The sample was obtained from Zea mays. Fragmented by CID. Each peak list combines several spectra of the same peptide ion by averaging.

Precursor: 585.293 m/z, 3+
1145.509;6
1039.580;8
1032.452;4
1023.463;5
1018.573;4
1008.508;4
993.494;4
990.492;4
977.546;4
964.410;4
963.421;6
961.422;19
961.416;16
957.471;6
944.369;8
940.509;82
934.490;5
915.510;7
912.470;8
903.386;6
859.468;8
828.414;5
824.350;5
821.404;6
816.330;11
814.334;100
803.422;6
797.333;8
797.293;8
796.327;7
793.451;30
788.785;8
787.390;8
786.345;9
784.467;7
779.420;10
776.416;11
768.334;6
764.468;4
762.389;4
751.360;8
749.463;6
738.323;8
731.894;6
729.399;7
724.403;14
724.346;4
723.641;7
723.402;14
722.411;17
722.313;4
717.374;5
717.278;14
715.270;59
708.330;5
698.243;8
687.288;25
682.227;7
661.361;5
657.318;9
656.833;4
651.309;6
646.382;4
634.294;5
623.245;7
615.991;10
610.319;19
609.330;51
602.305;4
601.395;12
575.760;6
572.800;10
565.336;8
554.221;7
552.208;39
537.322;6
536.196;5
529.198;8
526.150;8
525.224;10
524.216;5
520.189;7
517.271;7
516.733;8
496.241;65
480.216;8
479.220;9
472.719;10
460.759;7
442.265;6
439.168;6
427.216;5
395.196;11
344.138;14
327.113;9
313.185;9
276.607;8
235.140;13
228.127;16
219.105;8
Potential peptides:
- HN[Deamidated]GQNYVFALLTGYR (prob. 90%)
- HNGQN[Deamidated]YVFALLTGYR (prob. 5%)
The fragments leave the site open.
PTMs: deamidation on N2
Cleavages seen: 9 of 14
Explained peaks (first sequence):
m/z 276.61: b5 2+
m/z 395.20: y3
m/z 479.22: y4-NH3
m/z 496.24: y4
m/z 516.73: b9 2+
m/z 524.22: a5
m/z 552.21: b5
m/z 609.33: y5
m/z 698.24: b6-NH3
m/z 715.27: b6
m/z 722.41: y6
m/z 723.40: y6 M+1
m/z 751.36: y13 2+
m/z 776.42: y7-NH3
m/z 786.35: a7
m/z 793.45: y7
m/z 796.33: b7-H2O
m/z 797.33: b7-NH3
m/z 814.33: b7
m/z 940.51: y8
m/z 944.37: b8-NH3
m/z 961.42: b8
m/z 1032.45: b9
m/z 1039.58: y9
m/z 1145.51: b10